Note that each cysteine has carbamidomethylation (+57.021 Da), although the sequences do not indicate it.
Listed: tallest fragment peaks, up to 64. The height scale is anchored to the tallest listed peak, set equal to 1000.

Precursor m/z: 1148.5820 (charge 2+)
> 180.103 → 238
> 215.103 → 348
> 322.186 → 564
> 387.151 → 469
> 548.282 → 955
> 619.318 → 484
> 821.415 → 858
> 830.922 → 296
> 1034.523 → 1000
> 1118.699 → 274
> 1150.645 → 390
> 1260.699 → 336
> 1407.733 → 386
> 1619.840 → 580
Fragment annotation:
m/z 322.19: y2
m/z 548.28: y4
m/z 619.32: y5
m/z 821.42: y7
m/z 1034.52: y9
m/z 1260.70: y11
m/z 387.15: b4
m/z 1619.84: y14-64
m/z 215.10: int DV
Possible sequences:
  GDVDILM(ox)EFLLNVTTAPEFR [90%]
Modifications: oxidation on M7
Calculated mass: 2295.1457 Da
Share of listed intensity explained: 78%
Cleavages seen: 7 of 19
From protein: Cytochrome b-c1 complex subunit 2, mitochondrial (UQCRC2, P22695)
Protein positions: 128-147
Protein's organism: Homo sapiens
Precursor neutral mass: 2295.149 Da

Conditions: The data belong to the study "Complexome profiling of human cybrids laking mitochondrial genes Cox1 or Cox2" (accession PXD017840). The sample was obtained from Homo sapiens. Cleavage enzyme: trypsin. Instrument = Q Exactive; fragmentation = HCD.